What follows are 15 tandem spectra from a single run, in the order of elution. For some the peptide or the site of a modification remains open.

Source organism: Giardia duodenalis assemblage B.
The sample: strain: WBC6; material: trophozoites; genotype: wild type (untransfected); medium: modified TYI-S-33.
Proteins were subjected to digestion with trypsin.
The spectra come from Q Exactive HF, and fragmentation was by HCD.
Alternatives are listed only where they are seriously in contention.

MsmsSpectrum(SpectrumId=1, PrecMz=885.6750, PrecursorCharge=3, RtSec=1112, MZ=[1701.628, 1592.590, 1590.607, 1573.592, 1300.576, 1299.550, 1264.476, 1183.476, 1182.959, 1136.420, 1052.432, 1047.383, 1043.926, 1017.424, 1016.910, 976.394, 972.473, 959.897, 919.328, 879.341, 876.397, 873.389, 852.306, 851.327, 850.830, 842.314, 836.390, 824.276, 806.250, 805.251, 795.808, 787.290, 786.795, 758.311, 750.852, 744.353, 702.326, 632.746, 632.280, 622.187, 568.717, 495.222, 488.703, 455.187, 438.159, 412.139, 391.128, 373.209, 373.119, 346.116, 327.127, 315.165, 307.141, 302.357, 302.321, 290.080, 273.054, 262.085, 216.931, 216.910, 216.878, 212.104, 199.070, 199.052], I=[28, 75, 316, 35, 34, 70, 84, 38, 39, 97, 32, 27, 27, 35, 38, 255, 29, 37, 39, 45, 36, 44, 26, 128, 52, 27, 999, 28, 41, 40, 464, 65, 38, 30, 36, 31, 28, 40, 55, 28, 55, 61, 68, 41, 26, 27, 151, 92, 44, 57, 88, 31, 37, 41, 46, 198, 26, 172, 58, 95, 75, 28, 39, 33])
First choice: C[Carbamidomethyl]ETC[Carbamidomethyl]ANSLQPNDGAC[Carbamidomethyl]PSC[Carbamidomethyl]HSTC[Carbamidomethyl]K picked at isotope +1 (99%)
Molecular formula: C100H160N34O41S5 | Precursor neutral mass: 2654.003 Da (M+1 peak) | Residues the ladder does not order: C1-E2, S7-Q9, P10-D12, G13-A14, S17-C18, S20-T21, C22-K23
Labelled peaks:
212.104,int. PN
262.085,a2
290.080,b2
307.141,y2
315.165,int. NSL
327.127,int. PND
346.116,int. C[Carbamidomethyl]AN
373.119,b3-H2O
391.128,b3
455.187,int. QPND
488.703,y8^2+
495.222,y4
568.717,y9^2+
622.187,b5
632.280,y5
632.746,y11^2+
786.795,y14-H2O^2+
787.290,y14-NH3^2+
795.808,y14^2+
805.251,b7-H2O
806.250,b7-NH3
850.830,y15-H2O^2+
851.327,y15-NH3^2+
879.341,y7
919.328,b8-NH3
959.897,y17^2+
976.394,y8
1016.910,y18^2+
1043.926,y19-NH3^2+
1047.383,b9-NH3
1052.432,y19^2+
1136.420,y9
1182.959,y21^2+
1264.476,y11
1573.592,y14-NH3
1590.607,y14
1701.628,y15-NH3

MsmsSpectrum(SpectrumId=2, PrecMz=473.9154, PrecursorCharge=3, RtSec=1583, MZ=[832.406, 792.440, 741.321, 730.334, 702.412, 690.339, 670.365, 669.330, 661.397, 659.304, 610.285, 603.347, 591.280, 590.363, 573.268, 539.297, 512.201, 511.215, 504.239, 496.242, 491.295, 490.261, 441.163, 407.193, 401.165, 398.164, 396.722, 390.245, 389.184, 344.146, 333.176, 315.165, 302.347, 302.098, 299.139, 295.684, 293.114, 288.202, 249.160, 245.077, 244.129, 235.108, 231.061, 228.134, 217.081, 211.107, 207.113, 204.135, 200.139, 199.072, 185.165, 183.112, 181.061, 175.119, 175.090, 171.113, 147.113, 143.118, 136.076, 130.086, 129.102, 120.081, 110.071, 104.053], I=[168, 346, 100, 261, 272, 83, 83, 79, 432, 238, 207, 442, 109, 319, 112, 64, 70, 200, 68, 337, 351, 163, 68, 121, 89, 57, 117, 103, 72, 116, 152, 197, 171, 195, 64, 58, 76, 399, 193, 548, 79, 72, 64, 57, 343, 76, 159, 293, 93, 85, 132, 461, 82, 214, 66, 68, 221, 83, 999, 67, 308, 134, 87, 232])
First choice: QVDDAVMAVTSKR (99%)
Molecular formula: C58H102N18O21S | Protein's organism: Giardia duodenalis | Precursor neutral mass: 1418.724 Da | Cleavage: one end was not made by the enzyme | Residues the ladder does not order: Q1-V2, D4-V6, S11-K12
Labelled peaks:
104.053,imm(M)
175.119,y1
200.139,a2
211.107,b2-NH3
228.134,b2
295.684,y5^2+
302.098,int. DDA
315.165,a3
390.245,y3
396.722,y7^2+
401.165,int. VDDA
441.163,b4-NH3
491.295,y4
511.215,b5-H2O
512.201,b5-NH3
539.297,y10^2+
590.363,y5
610.285,b6-H2O
661.397,y6
741.321,b7-H2O
792.440,y7

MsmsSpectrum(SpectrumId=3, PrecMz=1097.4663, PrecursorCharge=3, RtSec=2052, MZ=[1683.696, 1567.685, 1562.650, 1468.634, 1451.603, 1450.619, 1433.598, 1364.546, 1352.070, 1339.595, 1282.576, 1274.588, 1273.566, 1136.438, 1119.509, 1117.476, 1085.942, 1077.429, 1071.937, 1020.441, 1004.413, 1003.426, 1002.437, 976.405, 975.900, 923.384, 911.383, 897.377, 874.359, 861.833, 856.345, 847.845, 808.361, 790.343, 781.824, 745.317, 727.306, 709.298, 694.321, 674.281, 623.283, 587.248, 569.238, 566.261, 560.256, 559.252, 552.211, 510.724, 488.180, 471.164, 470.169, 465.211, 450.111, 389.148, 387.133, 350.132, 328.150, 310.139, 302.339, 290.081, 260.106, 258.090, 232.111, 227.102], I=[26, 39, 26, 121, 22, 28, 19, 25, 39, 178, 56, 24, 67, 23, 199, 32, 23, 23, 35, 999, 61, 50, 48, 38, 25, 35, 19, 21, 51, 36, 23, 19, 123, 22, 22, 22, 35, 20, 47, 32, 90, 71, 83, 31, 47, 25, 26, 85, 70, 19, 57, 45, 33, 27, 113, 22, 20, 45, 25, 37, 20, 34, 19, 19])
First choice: C[Carbamidomethyl]PETVSAEKDGVC[Carbamidomethyl]EC[Carbamidomethyl]VEGYVPDNAGTGC[Carbamidomethyl]TK picked at isotope +1 (98%)
Molecular formula: C132H209N37O53S4 | Precursor neutral mass: 3289.377 Da (M+1 peak) | Residues the ladder does not order: C1-P2, K9-D10, G11-V12, G27-K30
Labelled peaks:
227.102,int. PE
232.111,int. VC[Carbamidomethyl]-CO
258.090,b2
260.106,int. VC[Carbamidomethyl]
290.081,int. C[Carbamidomethyl]E
310.139,int. PET-H2O
328.150,int. PET
350.132,int. EGY
387.133,b3
389.148,int. VC[Carbamidomethyl]E
450.111,int. C[Carbamidomethyl]EC[Carbamidomethyl]
465.211,y4
470.169,b4-H2O
488.180,b4
510.724,y10^2+
559.252,b10^2+
560.256,y11^2+
566.261,y5
569.238,b5-H2O
587.248,b5
623.283,y6
674.281,b6
694.321,y7
727.306,b7-H2O
745.317,b7
781.824,b14^2+
790.343,y8-H2O
808.361,y8
856.345,b8-H2O
861.833,b15^2+
874.359,b8
911.383,b16^2+
923.384,y9
975.900,b17^2+
976.405,b17^2+ isotope
1003.426,y10-NH3
1004.413,b18^2+
1020.441,y10
1077.429,b19-NH3^2+
1085.942,b19^2+
1117.476,b10
1119.509,y11
1273.566,b12
1282.576,y12
1339.595,y13
1352.070,y25^2+
1433.598,b13
1450.619,y14-H2O
1451.603,y14-NH3
1468.634,y14
1562.650,b14
1567.685,y15

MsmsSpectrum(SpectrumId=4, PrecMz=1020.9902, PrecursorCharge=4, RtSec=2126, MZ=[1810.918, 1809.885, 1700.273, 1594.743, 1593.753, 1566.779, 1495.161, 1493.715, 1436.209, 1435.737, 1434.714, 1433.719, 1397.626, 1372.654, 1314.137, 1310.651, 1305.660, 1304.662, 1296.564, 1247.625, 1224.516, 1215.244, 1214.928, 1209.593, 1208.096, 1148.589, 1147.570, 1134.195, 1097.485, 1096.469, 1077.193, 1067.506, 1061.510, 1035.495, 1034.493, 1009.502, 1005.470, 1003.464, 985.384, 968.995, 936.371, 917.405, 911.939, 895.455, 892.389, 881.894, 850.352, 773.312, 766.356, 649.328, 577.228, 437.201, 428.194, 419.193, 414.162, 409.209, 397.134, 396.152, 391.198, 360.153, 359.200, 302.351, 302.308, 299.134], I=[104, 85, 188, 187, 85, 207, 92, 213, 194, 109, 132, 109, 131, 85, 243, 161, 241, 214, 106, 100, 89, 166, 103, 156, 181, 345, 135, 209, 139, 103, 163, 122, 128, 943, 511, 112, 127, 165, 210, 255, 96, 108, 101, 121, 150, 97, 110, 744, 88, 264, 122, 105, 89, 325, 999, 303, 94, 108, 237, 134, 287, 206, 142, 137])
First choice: ATTYPNSDPFDPDARPTSHQAPSTTITSLNHQGTIDPK picked at isotope +2 (40%) or ATTYPNSDPFDPDARPTSHQ[Deamidated]APSTTITSLNHQGTIDPK picked at isotope +1 (15%)
Either deamidation, or the instrument picked a heavier isotope.
Precursor neutral mass: 4079.932 Da (M+2 peak)
Labelled peaks under the best match:
409.209,a4
419.193,b4-H2O
437.201,b4
850.352,b8
895.455,y8
1009.502,y9
1077.193,y30^3+
1214.928,y34^3+
1310.651,y12
1435.737,y27^2+
1566.779,y29^2+

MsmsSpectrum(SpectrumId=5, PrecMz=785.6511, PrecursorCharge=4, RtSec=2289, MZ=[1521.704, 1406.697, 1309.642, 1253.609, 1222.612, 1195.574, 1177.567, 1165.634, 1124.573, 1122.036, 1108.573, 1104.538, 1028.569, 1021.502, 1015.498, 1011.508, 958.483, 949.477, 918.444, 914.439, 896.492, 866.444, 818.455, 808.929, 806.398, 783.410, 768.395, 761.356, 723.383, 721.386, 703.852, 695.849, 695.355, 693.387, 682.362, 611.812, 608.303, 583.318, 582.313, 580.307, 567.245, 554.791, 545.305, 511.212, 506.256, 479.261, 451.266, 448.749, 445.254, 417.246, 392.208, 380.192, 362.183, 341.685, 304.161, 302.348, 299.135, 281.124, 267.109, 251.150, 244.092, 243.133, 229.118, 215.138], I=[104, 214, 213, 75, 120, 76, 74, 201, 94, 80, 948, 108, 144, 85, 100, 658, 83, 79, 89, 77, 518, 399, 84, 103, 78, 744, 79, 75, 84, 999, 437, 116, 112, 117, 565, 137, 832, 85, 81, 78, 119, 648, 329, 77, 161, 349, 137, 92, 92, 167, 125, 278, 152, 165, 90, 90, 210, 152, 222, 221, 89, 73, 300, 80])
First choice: DILHELPPIHHSVQDPSNPDITHQIER picked at isotope +2 (99%)
Molecular formula: C137H213N41O44 | Precursor neutral mass: 3138.575 Da (M+2 peak) | Residues the ladder does not order: D1-I2, L3-H4, P7-I9, S12-Q14, E26-R27
Labelled peaks:
215.138,int. IT
229.118,b2
243.133,int. EL
244.092,int. QD
251.150,int. LH
267.109,int. HE
281.124,int. PSN-H2O
299.135,int. PSN
304.161,y2
341.685,y5^2+
362.183,int. LHE-H2O
380.192,int. LHE
392.208,y6^2+
417.246,y3
445.254,int. PPIH
448.749,y7^2+
451.266,a4
479.261,b4
511.212,int. PSNPD
545.305,y4
554.791,y9^2+
580.307,a5
582.313,int. PPIHH
583.318,b10^2+
608.303,b5
611.812,y10^2+
682.362,y5
693.387,a6
703.852,y12^2+
721.386,b6
783.410,y6
806.398,y21^3+
808.929,b14^2+
866.444,b15^2+
896.492,y7
918.444,y16^2+
949.477,b17-H2O^2+
958.483,b17^2+
1011.508,y8
1015.498,b18^2+
1028.569,b9
1108.573,y9
1165.634,b10
1222.612,y10
1309.642,y11
1406.697,y12

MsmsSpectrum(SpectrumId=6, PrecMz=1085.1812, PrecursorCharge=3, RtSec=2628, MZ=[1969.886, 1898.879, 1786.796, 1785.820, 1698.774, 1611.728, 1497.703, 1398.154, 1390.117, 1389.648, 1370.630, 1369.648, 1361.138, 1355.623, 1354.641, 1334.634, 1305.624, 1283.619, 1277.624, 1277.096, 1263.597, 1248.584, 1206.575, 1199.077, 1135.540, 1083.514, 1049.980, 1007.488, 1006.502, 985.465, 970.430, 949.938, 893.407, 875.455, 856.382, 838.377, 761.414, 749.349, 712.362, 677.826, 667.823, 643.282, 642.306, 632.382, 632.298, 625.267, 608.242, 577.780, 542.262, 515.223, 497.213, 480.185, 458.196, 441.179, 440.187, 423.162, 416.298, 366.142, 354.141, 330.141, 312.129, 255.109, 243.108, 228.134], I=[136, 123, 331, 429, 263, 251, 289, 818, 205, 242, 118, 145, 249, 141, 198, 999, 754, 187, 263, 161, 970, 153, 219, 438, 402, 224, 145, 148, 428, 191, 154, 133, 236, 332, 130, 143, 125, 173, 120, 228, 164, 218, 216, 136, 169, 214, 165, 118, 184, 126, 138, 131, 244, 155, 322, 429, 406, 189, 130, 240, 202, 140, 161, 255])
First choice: GGAGSQGQGGVNIAEALSSNYAGAEMNETDLKR picked at isotope +1 (99%)
Molecular formula: C132H214N42O52S | Precursor neutral mass: 3252.522 Da (M+1 peak) | Residues the ladder does not order: G1-G4, T29-D30, L31-R33
Labelled peaks:
228.134,int. NI
243.108,b4
312.129,b5-H2O
330.141,b5
416.298,y3
440.187,b6-H2O
441.179,b6-NH3
458.196,b6
497.213,b7-H2O
515.223,b7
625.267,b8-H2O
632.298,y11^2+
632.382,y5
643.282,b8
667.823,y12^2+
749.349,y13^2+
761.414,y6
838.377,b11-H2O
856.382,b11
875.455,y7
893.407,y16^2+
949.938,y17^2+
970.430,b12
985.465,y18^2+
1006.502,y8
1049.980,y19^2+
1083.514,b13
1135.540,y9
1199.077,y22^2+
1206.575,y10
1248.584,y23^2+
1263.597,y11
1277.096,y24^2+
1283.619,b15
1305.624,y25^2+
1334.634,y12
1354.641,b16
1361.138,y26-NH3^2+
1369.648,y26^2+
1389.648,y27-NH3^2+
1398.154,y27^2+
1497.703,y13
1611.728,y14
1698.774,y15
1785.820,y16
1898.879,y17

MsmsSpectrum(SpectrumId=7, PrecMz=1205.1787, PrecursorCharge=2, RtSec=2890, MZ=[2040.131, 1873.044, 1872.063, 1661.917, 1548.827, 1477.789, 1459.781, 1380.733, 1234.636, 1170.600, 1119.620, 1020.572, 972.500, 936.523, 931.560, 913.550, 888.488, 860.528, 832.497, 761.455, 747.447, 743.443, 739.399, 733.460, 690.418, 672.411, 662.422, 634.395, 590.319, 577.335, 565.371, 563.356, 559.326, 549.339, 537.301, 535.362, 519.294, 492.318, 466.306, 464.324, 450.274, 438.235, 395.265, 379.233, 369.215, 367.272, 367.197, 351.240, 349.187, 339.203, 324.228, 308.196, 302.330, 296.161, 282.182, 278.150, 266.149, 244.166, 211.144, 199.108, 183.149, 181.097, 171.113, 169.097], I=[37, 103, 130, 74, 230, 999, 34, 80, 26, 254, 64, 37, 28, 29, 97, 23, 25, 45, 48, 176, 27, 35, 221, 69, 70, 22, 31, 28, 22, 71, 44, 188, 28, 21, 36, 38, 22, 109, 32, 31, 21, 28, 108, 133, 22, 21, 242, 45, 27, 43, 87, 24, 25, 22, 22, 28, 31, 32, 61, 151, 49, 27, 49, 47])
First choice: AVPTPAPIIAPPIPTGPVESATSPK picked at isotope +1 (90%)
Molecular formula: C111H182N26O33 | Precursor neutral mass: 2408.343 Da (M+1 peak) | Residues the ladder does not order: A1-V2, P3-T4, P5-A6, P7-I8, P12-I13, P14-T15, G16-E19, S20-S23, P24-K25
Labelled peaks:
169.097,int. PA
171.113,b2
181.097,int. PT-H2O
183.149,int. PI-CO
199.108,int. PT
211.144,int. PI
244.166,y2
266.149,int. PAP
278.150,int. PTP-H2O
282.182,int. API
296.161,int. PTP
308.196,int. PPI
324.228,int. PII
367.197,int. PTPA
369.215,b4
379.233,int. PAPI
395.265,int. APII
492.318,int. PAPII
519.294,b6-H2O
537.301,b6
563.356,int. PAPIIA
577.335,int. PTPAPI
590.319,y6
739.399,y15^2+
747.447,b8
860.528,b9
913.550,b10-H2O
931.560,b10
936.523,y19^2+
972.500,y10
1020.572,y21^2+
1119.620,y23^2+
1170.600,y12
1380.733,y14
1459.781,y15-H2O
1477.789,y15
1548.827,y16
1661.917,y17
1872.063,y19
2040.131,y21

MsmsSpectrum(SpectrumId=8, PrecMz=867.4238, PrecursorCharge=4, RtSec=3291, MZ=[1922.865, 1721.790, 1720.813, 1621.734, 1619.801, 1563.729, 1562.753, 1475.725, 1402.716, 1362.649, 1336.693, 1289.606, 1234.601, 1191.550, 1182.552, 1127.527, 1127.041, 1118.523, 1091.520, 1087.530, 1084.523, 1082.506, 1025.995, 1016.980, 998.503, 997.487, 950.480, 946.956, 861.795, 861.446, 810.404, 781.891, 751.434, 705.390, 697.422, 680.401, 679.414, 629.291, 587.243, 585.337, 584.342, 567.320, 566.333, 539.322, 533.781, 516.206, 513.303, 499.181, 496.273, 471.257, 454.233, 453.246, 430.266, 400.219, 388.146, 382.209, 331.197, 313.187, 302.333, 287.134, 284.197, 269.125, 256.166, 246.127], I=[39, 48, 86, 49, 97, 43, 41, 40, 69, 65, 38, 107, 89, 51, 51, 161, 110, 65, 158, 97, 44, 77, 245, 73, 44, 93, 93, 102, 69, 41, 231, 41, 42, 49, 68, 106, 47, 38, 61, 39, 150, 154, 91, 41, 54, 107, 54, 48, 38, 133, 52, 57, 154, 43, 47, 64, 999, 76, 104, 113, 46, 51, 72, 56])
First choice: AIANTLLADNSQAMGTC[Carbamidomethyl]IGSLQFHNMFQVPSK picked at isotope +2 (45%) or AIANTLLADN[Deamidated]SQAMGTC[Carbamidomethyl]IGSLQFHNMFQVPSK picked at isotope +1 (35%) or AIANTLLADNSQ[Deamidated]AMGTC[Carbamidomethyl]IGSLQFHNMFQVPSK picked at isotope +1 (15%)
Either deamidation, or the instrument picked a heavier isotope.
Precursor neutral mass: 3465.666 Da (M+2 peak)
Labelled peaks under the best match:
256.166,b3
269.125,int. ANT-H2O
287.134,int. ANT
313.187,y3-H2O
331.197,y3
388.146,int. ADNS
400.219,int. IANT
430.266,y4
453.246,b5-H2O
454.233,b5-NH3
471.257,b5
566.333,b6-H2O
567.320,b6-NH3
584.342,b6
679.414,b7-H2O
680.401,b7-NH3
697.422,b7
705.390,y6
751.434,b8-NH3
781.891,y13^2+
810.404,y14^2+
946.956,y16^2+
950.480,y8
997.487,y17^2+
1016.980,y18-H2O^2+
1025.995,y18^2+
1082.506,y19-H2O^2+
1087.530,y9
1091.520,y19^2+
1118.523,y20-NH3^2+
1127.041,y20^2+
1182.552,y21-NH3^2+
1234.601,y10
1362.649,y11
1475.725,y12
1562.753,y13
1619.801,y14

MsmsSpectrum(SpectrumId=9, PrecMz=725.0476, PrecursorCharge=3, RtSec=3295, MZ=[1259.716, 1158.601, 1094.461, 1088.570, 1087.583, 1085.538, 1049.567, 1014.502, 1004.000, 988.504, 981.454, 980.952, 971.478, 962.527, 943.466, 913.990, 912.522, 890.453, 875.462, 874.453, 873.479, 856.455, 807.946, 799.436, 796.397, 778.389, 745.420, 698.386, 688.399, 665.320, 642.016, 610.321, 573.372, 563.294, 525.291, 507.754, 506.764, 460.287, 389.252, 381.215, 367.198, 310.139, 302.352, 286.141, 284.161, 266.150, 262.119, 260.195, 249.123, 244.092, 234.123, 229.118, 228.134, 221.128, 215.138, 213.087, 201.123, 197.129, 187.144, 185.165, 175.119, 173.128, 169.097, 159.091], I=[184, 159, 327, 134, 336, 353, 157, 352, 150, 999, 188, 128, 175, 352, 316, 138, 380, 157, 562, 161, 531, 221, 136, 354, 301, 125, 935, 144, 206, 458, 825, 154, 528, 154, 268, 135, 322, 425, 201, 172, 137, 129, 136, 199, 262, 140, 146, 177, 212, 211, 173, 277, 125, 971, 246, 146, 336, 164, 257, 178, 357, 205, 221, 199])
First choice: APPSVGTWFAAVDQGDIATIR picked at isotope +1 (90%)
Molecular formula: C98H150N26O30 | Precursor neutral mass: 2172.121 Da (M+1 peak) | Residues the ladder does not order: A1-P2, S4-T7, T19-I20
Labelled peaks:
159.091,imm(W)
169.097,b2
175.119,y1
187.144,int. TI-CO
197.129,int. TI-H2O
201.123,int. DI-CO
215.138,int. TI
229.118,int. DI
244.092,int. DQ
266.150,b3
284.161,int. PSV
286.141,int. AVD
381.215,int. PPSV
389.252,y3
460.287,y4
573.372,y5
610.321,b7
688.399,y6
745.420,y7
778.389,b8-H2O
796.397,b8
856.455,y8-NH3
873.479,y8
943.466,b9
971.478,y9-NH3
988.504,y9
1014.502,b10
1085.538,b11
1158.601,y11

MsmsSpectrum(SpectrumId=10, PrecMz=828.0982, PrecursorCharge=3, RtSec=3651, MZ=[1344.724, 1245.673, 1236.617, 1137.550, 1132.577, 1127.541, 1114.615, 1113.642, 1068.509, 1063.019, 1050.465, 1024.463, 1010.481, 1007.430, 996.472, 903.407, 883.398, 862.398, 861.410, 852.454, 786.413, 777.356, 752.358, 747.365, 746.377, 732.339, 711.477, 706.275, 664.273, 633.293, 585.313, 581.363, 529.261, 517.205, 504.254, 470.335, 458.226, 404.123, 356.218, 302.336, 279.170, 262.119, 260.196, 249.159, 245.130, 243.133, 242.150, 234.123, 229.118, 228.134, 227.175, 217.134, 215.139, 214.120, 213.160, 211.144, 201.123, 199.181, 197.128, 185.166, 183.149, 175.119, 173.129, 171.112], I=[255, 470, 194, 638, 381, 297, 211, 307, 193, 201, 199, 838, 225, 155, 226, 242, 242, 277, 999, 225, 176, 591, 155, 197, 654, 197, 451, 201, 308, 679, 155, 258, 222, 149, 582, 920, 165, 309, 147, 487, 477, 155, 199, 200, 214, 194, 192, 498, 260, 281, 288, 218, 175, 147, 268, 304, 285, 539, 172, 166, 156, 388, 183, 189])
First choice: IDITAFVDKELVLYDIESNQR picked at isotope +1 (99%)
Molecular formula: C111H177N27O37 | Protein's organism: Giardia duodenalis | Precursor neutral mass: 2481.273 Da (M+1 peak) | Residues the ladder does not order: I1-D2, I3-E10, S18-Q20
Labelled peaks:
175.119,y1
201.123,a2
229.118,b2
504.254,y4
633.293,y5
746.377,y6
861.410,y7
1007.430,y8-NH3
1024.463,y8
1132.577,b10
1137.550,y9
1236.617,y10
1245.673,b11
1344.724,b12

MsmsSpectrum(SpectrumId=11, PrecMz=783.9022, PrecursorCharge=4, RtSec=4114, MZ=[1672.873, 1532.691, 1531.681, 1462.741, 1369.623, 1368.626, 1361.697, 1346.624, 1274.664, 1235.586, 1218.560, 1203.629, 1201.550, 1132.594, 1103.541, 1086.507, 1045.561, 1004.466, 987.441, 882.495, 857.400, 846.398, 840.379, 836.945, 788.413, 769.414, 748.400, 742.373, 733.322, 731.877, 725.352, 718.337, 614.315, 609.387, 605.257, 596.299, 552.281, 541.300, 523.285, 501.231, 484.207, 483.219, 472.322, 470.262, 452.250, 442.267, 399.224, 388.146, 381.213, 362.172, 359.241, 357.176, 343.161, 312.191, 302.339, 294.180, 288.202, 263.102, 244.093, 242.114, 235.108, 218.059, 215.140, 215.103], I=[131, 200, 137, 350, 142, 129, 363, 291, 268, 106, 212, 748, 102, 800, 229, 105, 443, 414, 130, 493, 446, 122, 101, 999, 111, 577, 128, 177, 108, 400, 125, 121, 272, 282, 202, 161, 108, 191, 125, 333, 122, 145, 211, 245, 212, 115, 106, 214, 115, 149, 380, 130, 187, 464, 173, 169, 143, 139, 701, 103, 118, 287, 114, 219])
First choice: TGNDLLQDFVDQIPLTSAASYLC[Carbamidomethyl]HLAIR picked at isotope +1 (99%)
Molecular formula: C138H219N37O44S | Precursor neutral mass: 3131.580 Da (M+1 peak) | Residues the ladder does not order: T1-D4, I27-R28
Labelled peaks:
215.103,int. VD
215.140,int. LT
235.108,int. DF-CO
244.093,int. QD
263.102,int. DF
288.202,y2
294.180,int. PLT-H2O
312.191,int. PLT
343.161,int. NDL
357.176,int. LQD
359.241,y3
362.172,int. DFV
388.146,b4
399.224,int. PLTS
470.262,int. DLLQ
472.322,y4
483.219,b5-H2O
484.207,b5-NH3
501.231,b5
523.285,y8^2+
541.300,int. PLTSAA
596.299,b6-H2O
609.387,y5
614.315,b6
725.352,b7-NH3
731.877,y13^2+
742.373,b7
769.414,y6
788.413,y14^2+
836.945,y15^2+
840.379,b8-NH3
857.400,b8
882.495,y7
987.441,b9-NH3
1004.466,b9
1045.561,y8
1086.507,b10-NH3
1103.541,b10
1132.594,y9
1203.629,y10
1218.560,b11
1274.664,y11
1346.624,b12
1361.697,y12
1462.741,y13
1672.873,y15

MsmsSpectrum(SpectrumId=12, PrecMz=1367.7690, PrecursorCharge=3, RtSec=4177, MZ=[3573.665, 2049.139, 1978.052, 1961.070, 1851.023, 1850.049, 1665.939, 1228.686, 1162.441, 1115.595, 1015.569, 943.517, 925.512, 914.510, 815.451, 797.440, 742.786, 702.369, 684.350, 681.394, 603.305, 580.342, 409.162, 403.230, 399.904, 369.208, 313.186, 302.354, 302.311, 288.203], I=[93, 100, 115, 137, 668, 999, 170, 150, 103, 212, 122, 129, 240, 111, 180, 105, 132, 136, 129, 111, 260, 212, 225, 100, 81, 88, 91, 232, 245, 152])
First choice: LVDSVTSLVTGQGTVLTPAVLAQPSPVQLLTAQLVAEDLR picked at isotope +1 (90%)
Molecular formula: C182H311N47O59 | Precursor neutral mass: 4100.285 Da (M+1 peak) | Residues the ladder does not order: L1-S7, G11-L21, A22-Q23, P24-S25, P26-L29, T31-A32, Q33-V35, A36-E37, L39-R40
Labelled peaks:
288.203,y2
313.186,int. LAQ
403.230,y3
580.342,int. PAVLAQ
603.305,y5
684.350,b7-H2O
702.369,b7
797.440,b8-H2O
815.451,b8
914.510,b9
925.512,y17^2+
943.517,y8
1015.569,b10
1115.595,y10
1228.686,y11
1665.939,y15
1850.049,y17
1961.070,y18-NH3
2049.139,y19

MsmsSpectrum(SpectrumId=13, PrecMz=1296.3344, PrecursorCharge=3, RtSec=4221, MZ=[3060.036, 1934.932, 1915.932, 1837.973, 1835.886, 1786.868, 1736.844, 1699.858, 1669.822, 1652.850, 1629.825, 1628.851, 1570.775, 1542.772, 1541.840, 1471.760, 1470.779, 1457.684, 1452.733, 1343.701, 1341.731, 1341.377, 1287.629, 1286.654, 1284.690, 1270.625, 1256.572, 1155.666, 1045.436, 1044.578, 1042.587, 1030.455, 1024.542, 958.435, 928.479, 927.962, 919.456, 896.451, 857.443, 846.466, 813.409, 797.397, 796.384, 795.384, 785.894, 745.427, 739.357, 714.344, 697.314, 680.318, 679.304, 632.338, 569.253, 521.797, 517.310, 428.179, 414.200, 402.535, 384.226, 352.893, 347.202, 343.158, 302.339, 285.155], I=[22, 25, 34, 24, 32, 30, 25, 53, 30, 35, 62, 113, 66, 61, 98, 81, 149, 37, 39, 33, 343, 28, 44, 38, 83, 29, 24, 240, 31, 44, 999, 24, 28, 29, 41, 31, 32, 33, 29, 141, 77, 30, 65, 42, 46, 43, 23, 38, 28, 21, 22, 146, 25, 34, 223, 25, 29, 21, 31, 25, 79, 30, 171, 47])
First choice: VQDNGSLVTQLM[Oxidation]GNIVQGVESASAEGELPVTIDGLTAR picked at isotope +2 (85%)
Molecular formula: C163H274N46O61S | Precursor neutral mass: 3885.981 Da (M+2 peak) | Residues the ladder does not order: V1-D3, N4-L7, T9-V19, E20-S21, P29-V30, G34-L35, T36-R38
Labelled peaks:
285.155,int. GNI
343.158,b3
347.202,y3
384.226,int. GNIV
414.200,int. QGVE
517.310,y5
521.797,y10^2+
632.338,y6
697.314,b7-NH3
714.344,b7
745.427,y7
795.384,b8-H2O
796.384,b8-NH3
813.409,b8
846.466,y8
896.451,b9-H2O
1042.587,y10
1155.666,y11
1284.690,y12
1341.731,y13
1470.779,y14
1541.840,y15
1628.851,y16
1699.858,y17
1915.932,y19

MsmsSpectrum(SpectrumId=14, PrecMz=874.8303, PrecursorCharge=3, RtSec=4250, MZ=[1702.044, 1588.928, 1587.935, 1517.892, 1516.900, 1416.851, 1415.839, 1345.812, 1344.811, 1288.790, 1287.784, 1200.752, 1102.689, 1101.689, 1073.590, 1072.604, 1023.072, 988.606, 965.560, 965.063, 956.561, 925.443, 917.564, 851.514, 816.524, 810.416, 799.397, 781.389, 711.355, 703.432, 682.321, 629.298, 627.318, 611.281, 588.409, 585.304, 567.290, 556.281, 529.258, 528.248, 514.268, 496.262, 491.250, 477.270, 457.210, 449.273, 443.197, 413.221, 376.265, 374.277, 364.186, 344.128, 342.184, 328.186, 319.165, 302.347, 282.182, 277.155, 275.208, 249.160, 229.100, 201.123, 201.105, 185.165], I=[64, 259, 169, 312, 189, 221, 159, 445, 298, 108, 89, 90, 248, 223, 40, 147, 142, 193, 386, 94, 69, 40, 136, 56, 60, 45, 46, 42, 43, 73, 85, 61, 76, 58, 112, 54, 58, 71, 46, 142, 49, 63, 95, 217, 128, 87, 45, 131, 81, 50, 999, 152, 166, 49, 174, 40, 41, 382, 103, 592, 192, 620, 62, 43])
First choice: SIYIVDPMLATAGSVIATIDTLVKK picked at isotope +3 (99%)
Molecular formula: C119H203N27O36S | Precursor neutral mass: 2621.469 Da (M+3 peak) | Residues the ladder does not order: S1-I2, V5-D6, P7-L9, T21-L22
Labelled peaks:
201.105,int. PM-CO
201.123,b2
229.100,int. PM
249.160,int. IY-CO
275.208,y2
277.155,int. IY
328.186,int. IVD
342.184,int. PML
344.128,int. DPM
364.186,b3
374.277,y3
413.221,int. PMLA
443.197,int. VDPM
449.273,a4
457.210,int. DPML
477.270,b4
491.250,int. YIVD
514.268,int. PMLAT
585.304,int. PMLATA
588.409,y5
703.432,y6
816.524,y7
917.564,y8
965.063,y19^2+
965.560,y19^2+ isotope
988.606,y9
1101.689,y10
1102.689,y10 isotope
1200.752,y11
1287.784,y12
1288.790,y12 isotope
1344.811,y13
1345.812,y13 isotope
1415.839,y14
1416.851,y14 isotope
1516.900,y15
1517.892,y15 isotope
1587.935,y16
1588.928,y16 isotope

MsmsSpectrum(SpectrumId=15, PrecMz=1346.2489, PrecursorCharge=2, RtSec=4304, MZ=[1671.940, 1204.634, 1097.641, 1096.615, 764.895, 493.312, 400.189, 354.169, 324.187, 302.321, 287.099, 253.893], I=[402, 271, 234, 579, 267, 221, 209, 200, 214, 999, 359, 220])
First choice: DNGIVPPVNIAGILLSGIIC[Carbamidomethyl]DTIGLR picked at isotope +1 (60%)
Precursor neutral mass: 2690.483 Da (M+1 peak)
Labelled peaks:
287.099,b3
400.189,b4
1096.615,y21^2+
1204.634,y11
1671.940,y16